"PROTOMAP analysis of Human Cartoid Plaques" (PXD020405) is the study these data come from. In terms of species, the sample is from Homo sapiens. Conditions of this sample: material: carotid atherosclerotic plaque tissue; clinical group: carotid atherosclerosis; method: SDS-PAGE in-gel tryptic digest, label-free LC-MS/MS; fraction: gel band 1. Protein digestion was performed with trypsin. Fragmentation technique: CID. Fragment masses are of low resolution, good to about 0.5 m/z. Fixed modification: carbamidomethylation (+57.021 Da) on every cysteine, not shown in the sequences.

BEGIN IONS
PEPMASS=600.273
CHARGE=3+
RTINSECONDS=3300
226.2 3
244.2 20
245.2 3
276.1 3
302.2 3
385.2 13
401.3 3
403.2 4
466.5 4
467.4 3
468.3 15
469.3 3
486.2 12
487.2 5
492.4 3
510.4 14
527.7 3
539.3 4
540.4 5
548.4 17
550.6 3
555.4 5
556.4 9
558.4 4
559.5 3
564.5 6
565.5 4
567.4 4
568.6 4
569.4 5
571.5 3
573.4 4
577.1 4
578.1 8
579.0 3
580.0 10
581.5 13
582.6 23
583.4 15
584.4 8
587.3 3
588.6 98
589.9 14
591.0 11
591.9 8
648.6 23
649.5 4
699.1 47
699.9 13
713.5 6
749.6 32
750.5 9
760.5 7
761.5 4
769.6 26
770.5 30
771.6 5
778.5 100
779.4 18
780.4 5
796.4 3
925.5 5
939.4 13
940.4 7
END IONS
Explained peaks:
b15++: 778.5
y13++: 699.1
y14++: 749.6
b15-H2O++: 769.6
y12++: 648.6
y2+: 244.2
y10++: 510.4
b4-H2O+: 385.2
b5-H2O+: 486.2
b5-H2O+ iso1: 487.2
b4+: 403.2
y2-H2O+: 226.2
b3+: 302.2
Candidate peptides: {"[+27.9949]-GDTTTLYSQGGHGHDPK": "speculative, 35%", "none of these": "fair, 65%"}
Measured neutral mass: 1797.797 Da